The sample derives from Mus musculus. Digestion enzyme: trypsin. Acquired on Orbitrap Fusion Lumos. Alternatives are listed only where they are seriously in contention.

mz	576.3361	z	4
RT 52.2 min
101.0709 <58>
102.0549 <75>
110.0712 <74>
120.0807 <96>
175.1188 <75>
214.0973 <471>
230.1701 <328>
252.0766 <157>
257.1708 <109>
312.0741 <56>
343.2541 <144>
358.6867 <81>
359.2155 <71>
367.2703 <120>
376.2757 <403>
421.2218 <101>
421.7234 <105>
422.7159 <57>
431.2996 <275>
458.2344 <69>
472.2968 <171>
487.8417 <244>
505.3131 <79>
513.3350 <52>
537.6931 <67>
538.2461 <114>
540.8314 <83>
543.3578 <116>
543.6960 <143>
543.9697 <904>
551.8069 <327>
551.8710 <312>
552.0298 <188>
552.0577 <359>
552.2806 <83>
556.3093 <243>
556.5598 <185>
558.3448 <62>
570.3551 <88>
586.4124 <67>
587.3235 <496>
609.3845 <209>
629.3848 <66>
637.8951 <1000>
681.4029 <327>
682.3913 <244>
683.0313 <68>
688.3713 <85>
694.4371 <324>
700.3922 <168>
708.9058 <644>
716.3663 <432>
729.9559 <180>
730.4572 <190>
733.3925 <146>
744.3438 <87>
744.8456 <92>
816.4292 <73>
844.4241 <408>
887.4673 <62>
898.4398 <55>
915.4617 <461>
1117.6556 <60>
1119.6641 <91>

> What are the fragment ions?
101.07 -> Imm-Q, 102.05 -> Imm-E, 230.17 -> whole tag, 343.25 -> b1, 367.27 -> y2²⁺, 376.28 -> y1, 431.30 -> y3²⁺, 472.30 -> b2, 487.84 -> y4²⁺, 543.36 -> y5-NH3²⁺, 551.87 -> y5²⁺, 587.32 -> b3, 609.38 -> y6²⁺, 629.38 -> y7-NH3²⁺, 637.90 -> y7²⁺, 688.37 -> a4, 694.44 -> y8²⁺, 716.37 -> b4, 729.96 -> y9²⁺, 730.46 -> y9²⁺ 13C, 816.43 -> a5, 844.42 -> b5, 887.47 -> a6, 898.44 -> b6-NH3, 915.46 -> b6

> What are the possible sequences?
* [TMT6plex]-IEDEQALGS[Formyl]QLQK[TMT6plex]K[TMT6plex]: 90%